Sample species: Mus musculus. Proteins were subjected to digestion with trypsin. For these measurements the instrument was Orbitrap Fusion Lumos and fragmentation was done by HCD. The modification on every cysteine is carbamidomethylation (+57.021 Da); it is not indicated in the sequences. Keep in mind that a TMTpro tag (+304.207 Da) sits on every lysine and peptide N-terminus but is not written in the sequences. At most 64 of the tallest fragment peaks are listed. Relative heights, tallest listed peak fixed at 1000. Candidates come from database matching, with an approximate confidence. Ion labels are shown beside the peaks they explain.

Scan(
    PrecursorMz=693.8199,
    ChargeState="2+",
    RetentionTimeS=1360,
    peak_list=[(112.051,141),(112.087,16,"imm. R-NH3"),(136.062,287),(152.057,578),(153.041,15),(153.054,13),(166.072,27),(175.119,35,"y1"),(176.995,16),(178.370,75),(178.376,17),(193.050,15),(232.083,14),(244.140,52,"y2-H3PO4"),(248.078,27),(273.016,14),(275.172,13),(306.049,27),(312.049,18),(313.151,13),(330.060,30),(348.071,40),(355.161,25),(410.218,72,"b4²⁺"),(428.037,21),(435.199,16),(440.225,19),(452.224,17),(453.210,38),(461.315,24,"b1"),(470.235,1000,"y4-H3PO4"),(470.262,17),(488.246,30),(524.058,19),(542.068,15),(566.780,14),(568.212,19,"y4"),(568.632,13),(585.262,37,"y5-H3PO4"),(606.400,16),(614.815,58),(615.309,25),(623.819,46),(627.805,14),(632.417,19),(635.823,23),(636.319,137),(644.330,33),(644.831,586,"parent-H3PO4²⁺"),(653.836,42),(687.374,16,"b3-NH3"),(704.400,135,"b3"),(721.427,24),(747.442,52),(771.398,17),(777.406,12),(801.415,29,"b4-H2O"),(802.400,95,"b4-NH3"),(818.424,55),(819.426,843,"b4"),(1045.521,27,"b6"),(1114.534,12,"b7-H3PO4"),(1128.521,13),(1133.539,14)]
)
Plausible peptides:
- RQDDPES[+79.9663]R - 98%
Elemental formula: C46[13C]7H89N16[15N]2O23P | Monoisotopic mass: 1385.6261 Da | Bonds covered: 5 of 7 | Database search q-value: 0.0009 | Neutral mass: 1385.625 Da | Order taken from the database: Q2-D3, P5-E6